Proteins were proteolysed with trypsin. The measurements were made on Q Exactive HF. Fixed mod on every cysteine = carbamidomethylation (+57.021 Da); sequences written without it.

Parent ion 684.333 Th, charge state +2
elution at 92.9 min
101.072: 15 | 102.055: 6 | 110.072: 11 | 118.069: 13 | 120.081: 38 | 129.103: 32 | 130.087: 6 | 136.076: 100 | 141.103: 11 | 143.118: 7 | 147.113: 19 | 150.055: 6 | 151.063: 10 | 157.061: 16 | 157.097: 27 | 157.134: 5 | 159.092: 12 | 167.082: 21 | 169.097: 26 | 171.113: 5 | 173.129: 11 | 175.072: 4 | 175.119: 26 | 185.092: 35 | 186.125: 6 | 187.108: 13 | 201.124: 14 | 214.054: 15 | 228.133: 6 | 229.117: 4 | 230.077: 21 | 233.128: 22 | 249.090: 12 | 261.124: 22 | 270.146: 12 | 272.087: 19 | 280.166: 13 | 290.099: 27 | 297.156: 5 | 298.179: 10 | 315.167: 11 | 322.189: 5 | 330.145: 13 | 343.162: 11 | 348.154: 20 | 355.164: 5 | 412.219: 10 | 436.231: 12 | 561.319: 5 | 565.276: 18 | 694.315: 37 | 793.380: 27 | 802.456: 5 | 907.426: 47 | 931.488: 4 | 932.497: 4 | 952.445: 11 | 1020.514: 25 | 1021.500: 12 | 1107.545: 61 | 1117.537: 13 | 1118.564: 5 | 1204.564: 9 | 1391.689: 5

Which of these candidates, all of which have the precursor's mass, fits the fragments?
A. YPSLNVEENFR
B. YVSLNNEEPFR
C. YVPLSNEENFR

A.

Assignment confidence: 0.99
Peak assignments: 102.055 (immonium E) | 120.081 (immonium F) | 136.076 (immonium Y) | 157.097 (int(PS-CO)) | 167.082 (int(PS-H2O)) | 173.129 (int(SL-CO)) | 175.119 (y1) | 185.092 (int(PS)) | 201.124 (int(SL)) | 228.133 (int(LN)) | 229.117 (int(VE)) | 233.128 (a2) | 261.124 (b2) | 280.166 (int(PSL-H2O)) | 297.156 (int(SLN-H2O)) | 298.179 (int(PSL)) | 315.167 (int(SLN)) | 322.189 (y2) | 330.145 (b3-H2O) | 343.162 (int(NVE)) | 348.154 (b3) | 412.219 (int(PSLN)) | 436.231 (y3) | 565.276 (y4) | 694.315 (y5) | 793.380 (y6) | 907.426 (y7) | 1020.514 (y8) | 1107.545 (y9)